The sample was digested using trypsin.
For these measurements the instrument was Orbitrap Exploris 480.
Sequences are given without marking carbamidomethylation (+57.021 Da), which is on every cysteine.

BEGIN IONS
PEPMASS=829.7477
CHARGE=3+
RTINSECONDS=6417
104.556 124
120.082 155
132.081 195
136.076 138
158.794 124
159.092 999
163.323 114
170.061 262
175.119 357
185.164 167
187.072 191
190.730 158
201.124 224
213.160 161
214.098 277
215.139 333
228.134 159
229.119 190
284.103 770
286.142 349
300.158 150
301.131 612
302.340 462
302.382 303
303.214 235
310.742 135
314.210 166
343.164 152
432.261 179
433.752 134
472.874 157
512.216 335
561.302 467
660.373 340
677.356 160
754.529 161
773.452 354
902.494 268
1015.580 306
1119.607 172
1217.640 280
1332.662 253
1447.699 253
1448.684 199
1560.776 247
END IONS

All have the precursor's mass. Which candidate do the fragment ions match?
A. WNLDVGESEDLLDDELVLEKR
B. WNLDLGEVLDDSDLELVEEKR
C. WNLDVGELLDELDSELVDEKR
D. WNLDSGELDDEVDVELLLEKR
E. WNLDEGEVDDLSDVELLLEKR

The answer is WNLDLGEVLDDSDLELVEEKR, option B. The number of matched b and y ions is 4 for A, 13 for B, 7 for C, 4 for D and 4 for E.

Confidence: 99%
Labelled peaks: 159.092 = immonium W | 175.119 = y1 | 185.164 = VL-28 internal | 187.072 = GE internal | 201.124 = LD-28 internal | 213.160 = VL internal | 228.134 = NL internal | 229.119 = LD internal | 284.103 = b2-17 | 286.142 = DLG internal | 300.158 = LGE internal | 301.131 = b2 | 303.214 = y2 | 343.164 = NLD internal | 432.261 = y3 | 512.216 = b4-17 | 561.302 = y4 | 660.373 = y5 | 773.452 = y6 | 902.494 = y7 | 1015.580 = y8 | 1217.640 = y10 | 1332.662 = y11 | 1447.699 = y12 | 1560.776 = y13